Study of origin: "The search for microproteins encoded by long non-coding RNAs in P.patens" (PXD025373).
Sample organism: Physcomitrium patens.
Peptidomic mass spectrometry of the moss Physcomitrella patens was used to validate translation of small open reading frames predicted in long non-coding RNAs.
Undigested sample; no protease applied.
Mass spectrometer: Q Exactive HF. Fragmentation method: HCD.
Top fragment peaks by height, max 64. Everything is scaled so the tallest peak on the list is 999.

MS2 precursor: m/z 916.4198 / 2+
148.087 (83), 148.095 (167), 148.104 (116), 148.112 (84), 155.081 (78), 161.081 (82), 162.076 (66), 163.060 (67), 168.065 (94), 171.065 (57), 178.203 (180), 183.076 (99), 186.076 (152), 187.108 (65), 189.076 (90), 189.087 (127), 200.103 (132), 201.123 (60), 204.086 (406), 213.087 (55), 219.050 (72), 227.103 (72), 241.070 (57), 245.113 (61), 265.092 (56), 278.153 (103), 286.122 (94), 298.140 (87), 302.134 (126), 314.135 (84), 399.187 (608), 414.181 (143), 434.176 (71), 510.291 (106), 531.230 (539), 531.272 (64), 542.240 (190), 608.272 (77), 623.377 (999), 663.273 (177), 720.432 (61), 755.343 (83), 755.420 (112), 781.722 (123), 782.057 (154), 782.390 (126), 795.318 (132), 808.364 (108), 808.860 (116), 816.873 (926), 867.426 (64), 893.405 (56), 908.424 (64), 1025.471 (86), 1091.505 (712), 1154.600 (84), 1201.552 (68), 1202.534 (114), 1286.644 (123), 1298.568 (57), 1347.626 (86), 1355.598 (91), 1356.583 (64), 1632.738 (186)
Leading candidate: AQPGMQQPTGLDNTDMK (90%)
Calculated mass: 1830.8240 Da | Mass error: +0.6 ppm | Intensity explained: 33% | Bond coverage: 6 of 16 | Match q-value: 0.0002 | Protein: Uncharacterized protein (LOC112278541, A0A2K1IA93) | Protein positions: 285-301 | Species: Physcomitrium patens
Annotated peaks:
  183.076 b2-NH3
  200.103 b2
  278.153 y2
  286.122 PGM internal
  414.181 QPGM internal
  542.240 PGMQQ internal
  608.272 y5
  808.364 y15-NH3²⁺
  808.860 y15-NH3²⁺ isotope
  816.873 y15²⁺
  893.405 y8
  1091.505 y10
  1201.552 y11-H2O
  1202.534 y11-NH3
  1347.626 y12
  1632.738 y15